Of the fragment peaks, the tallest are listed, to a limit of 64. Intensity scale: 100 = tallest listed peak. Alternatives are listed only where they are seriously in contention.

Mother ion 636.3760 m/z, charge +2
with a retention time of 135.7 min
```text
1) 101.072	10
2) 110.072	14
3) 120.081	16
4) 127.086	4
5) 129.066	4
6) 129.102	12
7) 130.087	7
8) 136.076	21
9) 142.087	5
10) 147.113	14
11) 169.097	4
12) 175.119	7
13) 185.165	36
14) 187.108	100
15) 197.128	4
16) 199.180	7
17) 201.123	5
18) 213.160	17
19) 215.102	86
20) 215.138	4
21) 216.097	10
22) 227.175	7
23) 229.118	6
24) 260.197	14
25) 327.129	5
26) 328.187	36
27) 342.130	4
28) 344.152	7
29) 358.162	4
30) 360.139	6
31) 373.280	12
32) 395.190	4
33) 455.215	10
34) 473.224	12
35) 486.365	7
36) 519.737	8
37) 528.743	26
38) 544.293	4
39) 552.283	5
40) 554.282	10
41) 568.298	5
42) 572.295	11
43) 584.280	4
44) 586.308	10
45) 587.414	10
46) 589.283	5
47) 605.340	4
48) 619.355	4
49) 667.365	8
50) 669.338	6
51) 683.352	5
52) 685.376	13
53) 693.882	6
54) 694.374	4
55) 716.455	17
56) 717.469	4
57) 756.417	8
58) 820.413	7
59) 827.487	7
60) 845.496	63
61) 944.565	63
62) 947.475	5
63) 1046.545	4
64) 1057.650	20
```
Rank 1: DVIVEETLILK (confidence 99%)
Molecular formula: C58H102N12O19 | Intensity explained: 67% | Bond coverage: 9 of 10 | Neutral mass: 1270.737 Da
What each peak is: y1 +K = 147.11 | y2 +L = 260.20 | y3 +I = 373.28 | y4 +L = 486.37 | y5 +T = 587.41 | y6 +E = 716.46 | y7 +E = 845.50 | y8 +V = 944.57 | y9 +I = 1057.65 | b2 +DV = 215.10 | b3 +I = 328.19 | y1-H2O = 129.10 | y1-NH3 = 130.09 | y7-H2O = 827.49 | a2 = 187.11 | internal-VI-CO = 185.17 | internal-TL-H2O = 197.13 | internal-LI-CO = 199.18 | internal-VE-CO = 201.12 | internal-VI = 213.16 | internal-TL = 215.14 | internal-LI = 227.18 | internal-VE = 229.12 | internal-EET-H2O = 342.13 | internal-VEE = 358.16 | internal-EET = 360.14 | internal-EETL = 473.22

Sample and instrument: Sample species: Aedes aegypti aegypti. Aedes aegypti females were injected with dsRNA against eggshell organizing factor 1 (EOF1) or a firefly luciferase control, then blood fed. Eggshells from mature follicles were isolated and their proteins compared by proteomics to find proteins changed by EOF1 knockdown. The protease here was trypsin. Analysis was carried out on Q Exactive Plus.